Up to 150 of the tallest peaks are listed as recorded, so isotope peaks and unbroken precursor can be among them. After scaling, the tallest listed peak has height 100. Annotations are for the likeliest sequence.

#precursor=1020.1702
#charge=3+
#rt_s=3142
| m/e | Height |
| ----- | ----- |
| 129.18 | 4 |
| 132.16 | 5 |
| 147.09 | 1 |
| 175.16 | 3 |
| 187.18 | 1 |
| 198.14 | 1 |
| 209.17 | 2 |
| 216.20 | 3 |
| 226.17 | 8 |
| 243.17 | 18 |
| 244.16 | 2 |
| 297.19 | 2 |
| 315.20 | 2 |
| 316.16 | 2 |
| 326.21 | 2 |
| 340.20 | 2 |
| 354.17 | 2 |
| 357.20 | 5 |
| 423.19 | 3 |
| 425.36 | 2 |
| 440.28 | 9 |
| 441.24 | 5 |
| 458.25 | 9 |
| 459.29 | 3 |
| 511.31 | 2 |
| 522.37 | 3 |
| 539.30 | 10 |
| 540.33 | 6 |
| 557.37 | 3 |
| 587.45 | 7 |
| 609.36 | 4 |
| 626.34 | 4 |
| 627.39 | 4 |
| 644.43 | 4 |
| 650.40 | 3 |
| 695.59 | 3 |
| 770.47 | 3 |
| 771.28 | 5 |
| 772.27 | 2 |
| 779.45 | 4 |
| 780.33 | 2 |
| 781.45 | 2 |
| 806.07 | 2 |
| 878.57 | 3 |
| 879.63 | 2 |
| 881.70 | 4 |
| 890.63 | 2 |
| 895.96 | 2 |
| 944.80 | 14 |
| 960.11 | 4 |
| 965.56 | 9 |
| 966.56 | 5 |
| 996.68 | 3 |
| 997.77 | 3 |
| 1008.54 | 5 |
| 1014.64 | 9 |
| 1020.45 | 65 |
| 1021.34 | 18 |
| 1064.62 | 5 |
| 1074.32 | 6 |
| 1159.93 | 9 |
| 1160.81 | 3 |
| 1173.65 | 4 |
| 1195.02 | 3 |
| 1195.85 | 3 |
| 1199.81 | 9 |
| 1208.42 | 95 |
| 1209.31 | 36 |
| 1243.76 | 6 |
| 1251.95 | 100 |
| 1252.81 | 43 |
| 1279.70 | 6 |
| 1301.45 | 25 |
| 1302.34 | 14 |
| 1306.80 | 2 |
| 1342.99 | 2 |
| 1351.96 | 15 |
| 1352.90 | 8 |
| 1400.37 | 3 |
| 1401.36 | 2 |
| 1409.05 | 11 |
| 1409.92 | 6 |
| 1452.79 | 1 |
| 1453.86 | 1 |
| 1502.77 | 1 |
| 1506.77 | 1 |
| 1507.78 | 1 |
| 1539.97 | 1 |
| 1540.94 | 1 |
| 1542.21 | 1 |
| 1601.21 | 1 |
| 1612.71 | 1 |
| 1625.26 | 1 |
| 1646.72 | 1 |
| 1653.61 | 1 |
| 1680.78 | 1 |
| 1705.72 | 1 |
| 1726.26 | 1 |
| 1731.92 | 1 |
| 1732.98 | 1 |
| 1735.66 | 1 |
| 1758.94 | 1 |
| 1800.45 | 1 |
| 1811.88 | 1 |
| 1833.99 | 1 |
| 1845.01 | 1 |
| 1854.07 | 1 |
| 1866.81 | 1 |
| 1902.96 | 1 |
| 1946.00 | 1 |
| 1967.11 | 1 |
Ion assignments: y1 +R (175.16); y6 (650.40); y7 +E (779.45); y8 +V (878.57); y9 +S (965.56); y10 +V (1064.62); y12 +SQ (1279.70); y17(2+) (944.80); y20(2+) +SGD (1074.32); y22(2+) +GN (1159.93); y23(2+) +P (1208.42); y23(3+) (806.07); y24(2+) +S (1251.95); y25(2+) +V (1301.45); y26(2+) +T (1351.96); y27(2+) +N (1409.05); b2 +NQ (243.17); b3 +N (357.20); b4 +T (458.25); b5 +V (557.37); b6 +S (644.43); b2-NH3 (226.17); b3-NH3 (340.20); b5-H2O (539.30); b6-H2O (626.34); b6-NH3 (627.39); b17-H2O(2+) (881.70); a8 (770.47); precursor-H2O(3+) (1014.64); b4 M+1 (459.29); y9 M+1 (966.56)
Potential peptides: {"NQNTVSPGNSGDRPQQVSQVSVEAFSGLR": 0.99}
Elemental formula: C126H204N42O47
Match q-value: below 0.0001
Protein: Protein MCM10 homolog (Mcm10, Q0VBD2)
Location: 242-270
Taxon: Mus musculus
Neutral mass: 3057.489 Da
Order not shown by the fragments: N1-Q2, G8-N9, S10-D12, R13-V17, S18-Q19, A24-L28

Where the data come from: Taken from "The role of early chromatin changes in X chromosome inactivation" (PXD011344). Material from Mus musculus was analysed. Nuclear extracts, anti-FLAG M2 magnetic bead IP, on-bead trypsin/LysC digestion, C18 StageTip desalting; nano-LC on 50 cm C18 column, 100 min gradient, Orbitrap Fusion with HCD fragmentation and ion trap MS2; label-free quantification. Experimental condition: strain: TX1072 female embryonic stem cell line or derived clone; material: embryonic stem cell nuclear extract; extract: anti-FLAG immunoprecipitation, on-bead digest. Cleaved with trypsin. Spectra from Orbitrap Fusion, fragmentation method HCD. The fragment scans are low resolution (about ±0.5 m/z).